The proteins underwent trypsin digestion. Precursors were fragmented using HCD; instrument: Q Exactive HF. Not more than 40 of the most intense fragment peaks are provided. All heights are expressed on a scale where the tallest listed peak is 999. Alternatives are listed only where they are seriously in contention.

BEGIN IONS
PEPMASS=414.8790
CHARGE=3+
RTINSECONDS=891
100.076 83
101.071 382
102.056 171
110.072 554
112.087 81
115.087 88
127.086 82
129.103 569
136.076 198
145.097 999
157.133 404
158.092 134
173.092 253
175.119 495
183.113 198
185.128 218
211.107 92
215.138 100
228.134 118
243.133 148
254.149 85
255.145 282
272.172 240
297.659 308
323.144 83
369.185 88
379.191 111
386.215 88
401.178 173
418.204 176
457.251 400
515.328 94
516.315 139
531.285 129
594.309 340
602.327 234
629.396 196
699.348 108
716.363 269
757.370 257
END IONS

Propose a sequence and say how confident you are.
TAALEYHANPR
P(correct): 99%

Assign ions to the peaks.
| m/z | ion |
|---|---|
| 102.06 | E immonium |
| 110.07 | H immonium |
| 112.09 | R-NH3 immonium |
| 136.08 | Y immonium |
| 145.10 | a2 |
| 157.13 | internal-AL-CO |
| 158.09 | y1-NH3 |
| 173.09 | b2 |
| 175.12 | y1 |
| 185.13 | internal-AL |
| 215.14 | internal-LE-CO |
| 243.13 | internal-LE |
| 255.15 | y2-NH3 |
| 272.17 | y2 |
| 297.66 | y5^2 |
| 323.14 | internal-HAN |
| 369.19 | y3-NH3 |
| 379.19 | y6^2 |
| 386.22 | y3 |
| 457.25 | y4 |
| 594.31 | y5 |
| 757.37 | y6 |

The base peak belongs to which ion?
The ion at m/z 145.097 is a2, corresponding to the first 2 residues (TA), charge 1+, minus CO.

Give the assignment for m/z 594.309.
The peak at m/z 594.309 is the ion y5, which here means the last 5 residues (HANPR), charge 1+.

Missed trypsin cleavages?
There are none.

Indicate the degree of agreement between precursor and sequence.
m/z (calc) = 414.8790; error = -0.1 ppm.